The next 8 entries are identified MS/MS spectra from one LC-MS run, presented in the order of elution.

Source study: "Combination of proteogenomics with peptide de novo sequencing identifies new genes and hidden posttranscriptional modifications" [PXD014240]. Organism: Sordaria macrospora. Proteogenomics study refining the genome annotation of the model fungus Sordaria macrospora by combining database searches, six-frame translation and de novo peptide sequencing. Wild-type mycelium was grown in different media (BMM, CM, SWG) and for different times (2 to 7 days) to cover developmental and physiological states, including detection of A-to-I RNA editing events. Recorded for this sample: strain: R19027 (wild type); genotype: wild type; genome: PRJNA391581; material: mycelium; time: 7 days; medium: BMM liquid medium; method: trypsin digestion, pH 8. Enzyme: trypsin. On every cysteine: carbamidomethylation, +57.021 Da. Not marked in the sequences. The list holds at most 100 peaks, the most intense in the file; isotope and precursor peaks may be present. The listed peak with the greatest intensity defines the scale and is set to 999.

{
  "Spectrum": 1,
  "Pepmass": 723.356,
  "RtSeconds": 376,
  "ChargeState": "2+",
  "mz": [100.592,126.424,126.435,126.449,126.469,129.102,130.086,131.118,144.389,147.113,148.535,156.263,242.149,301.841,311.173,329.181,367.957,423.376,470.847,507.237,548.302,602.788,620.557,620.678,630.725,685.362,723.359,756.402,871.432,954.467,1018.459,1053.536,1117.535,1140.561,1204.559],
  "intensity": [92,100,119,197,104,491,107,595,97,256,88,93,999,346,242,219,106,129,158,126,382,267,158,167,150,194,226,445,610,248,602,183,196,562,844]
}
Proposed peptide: LQSVM(+15.99)DAHSQSVK
ID confidence: almost certain, 99%
Formula: C59H100N18O22S
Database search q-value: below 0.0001
Labelled peaks:
y1-H2O 129.102
y1-NH3 130.086
y1 147.113
b2 242.149
b3-H2O 311.173
b3 329.181
y5 548.302
y11 2+ 602.788
y6 685.362
precursor 2+ 723.359
y7 756.402
y8 871.432
y9-CH4SO 954.467
y9 1018.459
y10-CH4SO 1053.536
y10 1117.535
y11-CH4SO 1140.561
y11 1204.559

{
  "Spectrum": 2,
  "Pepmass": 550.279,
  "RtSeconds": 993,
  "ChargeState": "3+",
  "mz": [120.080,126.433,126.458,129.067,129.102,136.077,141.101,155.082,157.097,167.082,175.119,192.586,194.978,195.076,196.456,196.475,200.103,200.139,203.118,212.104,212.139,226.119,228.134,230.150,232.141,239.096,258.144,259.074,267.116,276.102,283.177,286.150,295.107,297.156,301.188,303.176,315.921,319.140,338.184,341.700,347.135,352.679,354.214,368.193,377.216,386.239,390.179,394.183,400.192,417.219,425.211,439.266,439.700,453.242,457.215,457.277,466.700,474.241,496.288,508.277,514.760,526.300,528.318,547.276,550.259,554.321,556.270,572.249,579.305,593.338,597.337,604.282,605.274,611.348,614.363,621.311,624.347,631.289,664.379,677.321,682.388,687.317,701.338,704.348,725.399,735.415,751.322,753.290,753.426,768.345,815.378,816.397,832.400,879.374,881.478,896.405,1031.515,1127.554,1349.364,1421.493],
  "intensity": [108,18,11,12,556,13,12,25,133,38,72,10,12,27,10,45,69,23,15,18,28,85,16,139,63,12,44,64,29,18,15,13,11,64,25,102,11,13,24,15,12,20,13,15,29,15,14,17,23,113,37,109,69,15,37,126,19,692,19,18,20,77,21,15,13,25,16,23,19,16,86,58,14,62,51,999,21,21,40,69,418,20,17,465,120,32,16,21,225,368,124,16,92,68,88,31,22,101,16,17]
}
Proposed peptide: GVTKAPGAAQM(+15.99)FGNAGR
ID confidence: almost certain, 99%
Formula: C69H113N23O22S
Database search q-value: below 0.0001
Labelled peaks:
Imm-F 120.080
GA internal 129.067
a2 129.102
PG internal 155.082
b2 157.097
y1 175.119
AQ internal 200.103
KA internal 200.139
APG internal 226.119
a3 230.150
y2 232.141
b3 258.144
QM(+15.99) internal 276.102
TKA-H2O internal 283.177
y3-NH3 286.150
APGA internal 297.156
TKA internal 301.188
y3 303.176
FGN internal 319.140
b8 2+ 341.700
AQM(+15.99) internal 347.135
KAPG internal 354.214
b9 2+ 377.216
b4 386.239
FGNA internal 390.179
y4-NH3 400.192
y4 417.219
PGAAQ internal 425.211
b5-H2O 439.266
y5-NH3 457.215
b5 457.277
y5 474.241
b11 2+ 514.760
PGAAQM(+15.99) internal 572.249
b7-H2O 593.338
y6-NH3 604.282
b7 611.348
y6 621.311
b8-H2O 664.379
b8 682.388
y7-CH4SO 704.348
b9-H2O 735.415
y7-NH3 751.322
b9 753.426
y7 768.345
y8-CH4SO 832.400
y8-NH3 879.374
b10 881.478
y8 896.405

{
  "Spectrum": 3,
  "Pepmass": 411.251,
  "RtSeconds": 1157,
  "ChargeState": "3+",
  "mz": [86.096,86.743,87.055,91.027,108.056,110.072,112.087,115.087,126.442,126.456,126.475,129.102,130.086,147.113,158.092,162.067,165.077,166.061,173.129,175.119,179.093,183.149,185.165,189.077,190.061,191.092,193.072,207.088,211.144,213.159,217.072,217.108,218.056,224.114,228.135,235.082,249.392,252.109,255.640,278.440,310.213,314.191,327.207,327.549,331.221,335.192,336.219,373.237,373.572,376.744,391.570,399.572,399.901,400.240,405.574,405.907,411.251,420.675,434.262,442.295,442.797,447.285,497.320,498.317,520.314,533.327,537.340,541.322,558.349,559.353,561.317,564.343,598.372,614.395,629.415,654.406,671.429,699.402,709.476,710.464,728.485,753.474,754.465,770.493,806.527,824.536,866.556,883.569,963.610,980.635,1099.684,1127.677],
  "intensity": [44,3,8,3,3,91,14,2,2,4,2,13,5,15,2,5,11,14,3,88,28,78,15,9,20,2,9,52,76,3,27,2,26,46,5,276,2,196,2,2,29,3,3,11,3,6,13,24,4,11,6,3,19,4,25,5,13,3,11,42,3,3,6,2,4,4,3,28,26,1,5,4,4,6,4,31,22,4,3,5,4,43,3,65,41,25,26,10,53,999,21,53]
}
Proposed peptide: NHPLVLNIRR
ID confidence: almost certain, 99%
Formula: C54H94N20O13
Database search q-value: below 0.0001
Labelled peaks:
Imm-L/I 86.096
a1 87.055
Imm-H 110.072
Imm-R-NH3 112.087
y1-NH3 158.092
y1 175.119
PL-CO internal 183.149
LV-CO internal 185.165
PL internal 211.144
LV internal 213.159
a2 224.114
LN internal 228.135
b2-NH3 235.082
b2 252.109
PLV internal 310.213
y2-NH3 314.191
y8 3+ 327.549
y2 331.221
y5 2+ 336.219
y9 3+ 373.237
y9 3+ iso1 373.572
precursor-NH3 3+ 405.574
precursor-NH3 3+ iso1 405.907
precursor 3+ 411.251
y7 2+ 442.295
y7 2+ iso1 442.797
LNIR internal 497.320
b9-H2O 2+ 520.314
PLVLN internal 537.340
y4-NH3 541.322
y4 558.349
y4 iso1 559.353
b5 561.317
y5-NH3 654.406
y5 671.429
y6-NH3 753.474
y6 770.493
y7-NH3 866.556
y8-NH3 963.610
y8 980.635

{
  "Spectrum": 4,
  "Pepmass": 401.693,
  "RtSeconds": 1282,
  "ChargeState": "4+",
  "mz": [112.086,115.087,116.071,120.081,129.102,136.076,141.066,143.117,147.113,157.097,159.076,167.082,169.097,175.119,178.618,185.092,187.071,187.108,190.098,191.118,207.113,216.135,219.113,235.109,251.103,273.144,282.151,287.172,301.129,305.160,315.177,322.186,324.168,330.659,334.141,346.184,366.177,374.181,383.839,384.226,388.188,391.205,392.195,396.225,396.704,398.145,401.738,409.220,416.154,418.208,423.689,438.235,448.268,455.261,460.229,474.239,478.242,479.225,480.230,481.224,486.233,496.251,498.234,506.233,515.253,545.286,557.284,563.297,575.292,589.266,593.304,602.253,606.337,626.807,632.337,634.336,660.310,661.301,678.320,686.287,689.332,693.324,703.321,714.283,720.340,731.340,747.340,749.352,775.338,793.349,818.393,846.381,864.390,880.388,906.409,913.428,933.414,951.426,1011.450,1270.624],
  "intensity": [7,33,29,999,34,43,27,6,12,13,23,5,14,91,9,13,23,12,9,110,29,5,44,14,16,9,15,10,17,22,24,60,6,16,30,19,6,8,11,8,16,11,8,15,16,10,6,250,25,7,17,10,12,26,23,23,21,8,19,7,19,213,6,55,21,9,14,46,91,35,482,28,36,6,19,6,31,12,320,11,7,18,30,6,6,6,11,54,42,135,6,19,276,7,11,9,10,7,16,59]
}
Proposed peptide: FADYRKDDPSSFR
ID confidence: almost certain, 99%
Formula: C71H102N20O23
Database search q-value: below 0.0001
Labelled peaks:
Imm-R-NH3 112.086
Imm-F 120.081
Imm-Y 136.076
PS-CO internal 157.097
AD-CO internal 159.076
PS-H2O internal 167.082
y1 175.119
PS internal 185.092
AD internal 187.071
a2 191.118
SF-CO internal 207.113
b2 219.113
SF internal 235.109
y2-NH3 305.160
y2 322.186
b3 334.141
b6 2+ 391.205
y3-NH3 392.195
y3 409.220
YRK internal 448.268
y4-H2O 478.242
y4-NH3 479.225
y12 3+ 486.233
y4 496.251
b8 2+ 506.233
RKDD internal 515.253
DYRK internal 563.297
y5-H2O 575.292
b10-H2O 2+ 589.266
y5 593.304
y10-H2O 2+ 626.807
y11 2+ 693.324
y12-NH3 2+ 720.340
b8 1011.450
y10 1270.624

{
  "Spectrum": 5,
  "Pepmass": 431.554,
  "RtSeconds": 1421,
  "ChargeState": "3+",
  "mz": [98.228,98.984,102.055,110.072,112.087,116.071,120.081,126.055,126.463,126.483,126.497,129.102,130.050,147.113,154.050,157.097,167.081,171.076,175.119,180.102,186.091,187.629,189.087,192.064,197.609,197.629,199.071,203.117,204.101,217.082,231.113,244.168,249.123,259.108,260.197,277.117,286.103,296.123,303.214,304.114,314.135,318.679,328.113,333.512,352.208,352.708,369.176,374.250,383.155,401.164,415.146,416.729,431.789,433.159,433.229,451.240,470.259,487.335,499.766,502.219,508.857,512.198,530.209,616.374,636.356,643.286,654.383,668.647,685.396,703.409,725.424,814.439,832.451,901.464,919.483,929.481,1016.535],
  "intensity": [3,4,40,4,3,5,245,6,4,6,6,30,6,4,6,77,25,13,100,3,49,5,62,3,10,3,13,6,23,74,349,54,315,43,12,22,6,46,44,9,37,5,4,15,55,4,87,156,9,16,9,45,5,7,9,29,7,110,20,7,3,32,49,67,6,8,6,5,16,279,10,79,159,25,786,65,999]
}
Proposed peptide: EFPSESEIAKR
ID confidence: almost certain, 99%
Formula: C56H89N15O20
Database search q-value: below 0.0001
Labelled peaks:
a1 102.055
Imm-R-NH3 112.087
Imm-F 120.081
y1 175.119
y3 2+ 187.629
SE-CO internal 189.087
SE-H2O internal 199.071
SE internal 217.082
y4 2+ 244.168
a2 249.123
b2-H2O 259.108
b2 277.117
SES-H2O internal 286.103
PSE-H2O internal 296.123
y2 303.214
SES internal 304.114
PSE internal 314.135
y6 2+ 352.208
y6 2+ iso1 352.708
y3 374.250
PSES internal 401.164
y7 2+ 416.729
SESE internal 433.159
y8-H2O 2+ 451.240
y4 487.335
y9-H2O 2+ 499.766
PSESE internal 530.209
y5 616.374
y6-H2O 685.396
y6 703.409
y7-H2O 814.439
y7 832.451
y8 919.483
y9 1016.535

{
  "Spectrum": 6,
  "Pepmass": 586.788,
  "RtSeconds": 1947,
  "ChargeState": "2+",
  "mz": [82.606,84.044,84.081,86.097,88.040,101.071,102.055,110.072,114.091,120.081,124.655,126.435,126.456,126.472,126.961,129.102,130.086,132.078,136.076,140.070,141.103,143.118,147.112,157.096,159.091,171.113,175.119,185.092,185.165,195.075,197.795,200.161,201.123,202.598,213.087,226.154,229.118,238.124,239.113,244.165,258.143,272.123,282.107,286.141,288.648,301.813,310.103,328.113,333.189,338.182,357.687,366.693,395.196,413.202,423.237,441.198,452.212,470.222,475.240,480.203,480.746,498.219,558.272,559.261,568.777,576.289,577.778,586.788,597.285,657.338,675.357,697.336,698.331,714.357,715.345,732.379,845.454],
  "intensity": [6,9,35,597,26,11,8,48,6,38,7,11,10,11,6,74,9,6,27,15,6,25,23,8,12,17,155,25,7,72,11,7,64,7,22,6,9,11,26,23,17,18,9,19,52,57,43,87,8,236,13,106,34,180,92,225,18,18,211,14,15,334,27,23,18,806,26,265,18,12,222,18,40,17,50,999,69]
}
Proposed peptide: (-17.03)-QTDLGVTHYR
ID confidence: almost certain, 99%
Formula: C51H77N15O17
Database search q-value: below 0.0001
Labelled peaks:
a1 84.044
Imm-L/I 86.097
Imm-D 88.040
Imm-Q 101.071
Imm-H 110.072
GV-CO internal 129.102
Imm-Y 136.076
LG-CO internal 143.118
GV internal 157.096
LG internal 171.113
y1 175.119
a2 185.092
b2-H2O 195.075
VT internal 201.123
b2 213.087
DL internal 229.118
TH internal 239.113
GVT internal 258.143
DLG internal 286.141
b3-H2O 310.103
b3 328.113
y2 338.182
y6-H2O 2+ 357.687
y6 2+ 366.693
a4 413.202
y7 2+ 423.237
b4 441.198
a5 470.222
y3 475.240
b5-H2O 480.203
y8 2+ 480.746
b5 498.219
y4-H2O 558.272
y4-NH3 559.261
y4 576.289
precursor-H2O 2+ 577.778
precursor 2+ 586.788
b6 597.285
y5 675.357
b7 698.331
y6-NH3 715.345
y6 732.379
y7 845.454

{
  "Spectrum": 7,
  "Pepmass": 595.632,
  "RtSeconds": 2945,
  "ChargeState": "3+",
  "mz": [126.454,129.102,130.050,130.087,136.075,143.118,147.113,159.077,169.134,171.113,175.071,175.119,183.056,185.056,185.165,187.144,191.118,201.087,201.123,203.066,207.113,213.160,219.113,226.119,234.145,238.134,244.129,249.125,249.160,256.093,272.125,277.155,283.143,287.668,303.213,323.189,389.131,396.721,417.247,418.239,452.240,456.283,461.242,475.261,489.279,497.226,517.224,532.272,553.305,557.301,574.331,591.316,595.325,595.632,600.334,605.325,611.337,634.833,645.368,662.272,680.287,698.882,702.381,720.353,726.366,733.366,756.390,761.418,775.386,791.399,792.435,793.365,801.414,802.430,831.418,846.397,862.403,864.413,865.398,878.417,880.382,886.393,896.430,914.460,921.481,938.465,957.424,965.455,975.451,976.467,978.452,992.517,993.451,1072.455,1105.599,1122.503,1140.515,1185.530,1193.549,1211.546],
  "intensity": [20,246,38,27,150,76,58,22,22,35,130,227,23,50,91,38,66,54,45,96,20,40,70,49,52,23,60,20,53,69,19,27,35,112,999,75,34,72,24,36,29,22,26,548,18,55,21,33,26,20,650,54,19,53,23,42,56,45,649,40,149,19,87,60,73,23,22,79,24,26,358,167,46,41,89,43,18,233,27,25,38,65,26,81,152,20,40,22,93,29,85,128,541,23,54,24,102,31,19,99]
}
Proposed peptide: GSIDKVLDACDTYLSK
ID confidence: highly likely, 90%
Formula: C76H125N19O28S
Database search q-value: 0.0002
Labelled peaks:
y1-H2O 129.102
y1-NH3 130.087
Imm-Y 136.075
y1 147.113
y2 234.145
b6 600.334
y5 611.337
y6 726.366
y15 2+ 864.413
y7 886.393
y8 957.424
y9 1072.455
y10 1185.530

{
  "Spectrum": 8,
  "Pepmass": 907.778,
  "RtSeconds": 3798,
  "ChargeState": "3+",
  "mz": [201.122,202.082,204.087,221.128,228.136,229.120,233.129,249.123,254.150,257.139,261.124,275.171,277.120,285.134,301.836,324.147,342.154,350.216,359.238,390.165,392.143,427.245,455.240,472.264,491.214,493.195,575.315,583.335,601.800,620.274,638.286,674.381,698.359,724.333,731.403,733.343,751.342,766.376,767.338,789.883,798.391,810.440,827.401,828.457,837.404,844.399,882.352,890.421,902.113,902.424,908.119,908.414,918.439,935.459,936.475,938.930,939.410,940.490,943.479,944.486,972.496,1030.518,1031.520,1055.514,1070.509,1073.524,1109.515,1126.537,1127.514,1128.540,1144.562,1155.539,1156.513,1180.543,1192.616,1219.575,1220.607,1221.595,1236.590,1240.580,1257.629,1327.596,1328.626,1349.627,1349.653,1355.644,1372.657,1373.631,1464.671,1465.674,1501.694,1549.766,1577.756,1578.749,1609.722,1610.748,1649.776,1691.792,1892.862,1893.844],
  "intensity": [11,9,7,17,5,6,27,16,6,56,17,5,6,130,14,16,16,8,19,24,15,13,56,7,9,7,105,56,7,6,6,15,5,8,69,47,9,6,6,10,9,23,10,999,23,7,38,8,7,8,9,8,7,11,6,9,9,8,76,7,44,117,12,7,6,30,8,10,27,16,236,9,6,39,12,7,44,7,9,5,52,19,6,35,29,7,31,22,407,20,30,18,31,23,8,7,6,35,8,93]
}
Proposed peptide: HFGLKPYETFEDINSDPGVSEALR
ID confidence: almost certain, 99%
Formula: C122H181N31O40
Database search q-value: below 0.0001
Labelled peaks:
DI-CO internal 201.122
NS internal 202.082
TF-CO internal 221.128
IN internal 228.136
DI internal 229.120
PY-CO internal 233.129
TF internal 249.123
PGV internal 254.150
a2 257.139
PY internal 261.124
FE internal 277.120
b2 285.134
b3-H2O 324.147
b3 342.154
y3 359.238
PYE internal 390.165
FED internal 392.143
a4 427.245
b4 455.240
PYET internal 491.214
TFED internal 493.195
y5 575.315
b5 583.335
b10-H2O 2+ 601.800
y6 674.381
b12-NH3 2+ 724.333
y7 731.403
y8-H2O 810.440
y8 828.457
b14-H2O 2+ 837.404
precursor-NH3 3+ 902.113
b16-NH3 2+ 938.930
y9 943.479
y9 iso1 944.486
b8 972.496
y10 1030.518
y10 iso1 1031.520
b9-H2O 1055.514
b9 1073.524
y11-H2O 1126.537
y11-NH3 1127.514
y11 1144.562
a10 1192.616
b10 1220.607
y12 1257.629
b11 1349.653
y13-NH3 1355.644
y13 1372.657
b12 1464.671
b12 iso1 1465.674
y14 1501.694
a13 1549.766
b13 1577.756
b13 iso1 1578.749
b14 1691.792
b16 1893.844
Further peaks fit a co-eluting peptide: VIHDNFTIVEGLM(+15.99)TTVHSYTATQK (3+, m/z 907.78): y2 275.171, b3 350.216, y7 798.391, b7 827.401, y8 935.459, b8 940.490